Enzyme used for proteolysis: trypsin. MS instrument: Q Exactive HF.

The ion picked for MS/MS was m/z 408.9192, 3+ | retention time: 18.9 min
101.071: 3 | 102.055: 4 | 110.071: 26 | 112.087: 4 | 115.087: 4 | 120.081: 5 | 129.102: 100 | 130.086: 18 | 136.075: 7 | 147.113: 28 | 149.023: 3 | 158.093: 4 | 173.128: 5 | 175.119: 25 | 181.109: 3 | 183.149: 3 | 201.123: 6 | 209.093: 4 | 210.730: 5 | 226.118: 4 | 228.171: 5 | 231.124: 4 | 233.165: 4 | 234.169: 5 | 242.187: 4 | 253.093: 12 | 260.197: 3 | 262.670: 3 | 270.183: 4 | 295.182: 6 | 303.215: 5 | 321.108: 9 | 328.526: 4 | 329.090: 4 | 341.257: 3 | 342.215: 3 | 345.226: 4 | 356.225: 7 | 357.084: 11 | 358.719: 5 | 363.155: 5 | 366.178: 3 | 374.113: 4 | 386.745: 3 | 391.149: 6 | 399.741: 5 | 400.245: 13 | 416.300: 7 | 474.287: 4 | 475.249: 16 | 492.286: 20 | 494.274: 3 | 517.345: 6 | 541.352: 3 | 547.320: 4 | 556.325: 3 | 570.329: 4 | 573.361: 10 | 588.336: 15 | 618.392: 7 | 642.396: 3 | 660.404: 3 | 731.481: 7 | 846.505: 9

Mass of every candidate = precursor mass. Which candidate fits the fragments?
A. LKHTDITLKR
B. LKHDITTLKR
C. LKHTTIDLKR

Option: B; peptide: LKHDITTLKR. b and y ion matches: 8 for A, 11 for B and 7 for C.

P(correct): 0.99
Peak assignments: 110.071 imm H; 175.119 y1; 492.286 y8²⁺; 846.505 y7; 618.392 y5; 731.481 y6; 416.300 y3; 517.345 y4; 295.182 b5-H2O²⁺; 303.215 y2; 328.526 y8³⁺; 158.093 y1-NH3; 112.087 imm R-NH3; 242.187 b2; 547.320 y9-H2O²⁺; 556.325 y9²⁺; 366.178 int. HDI; 494.274 b4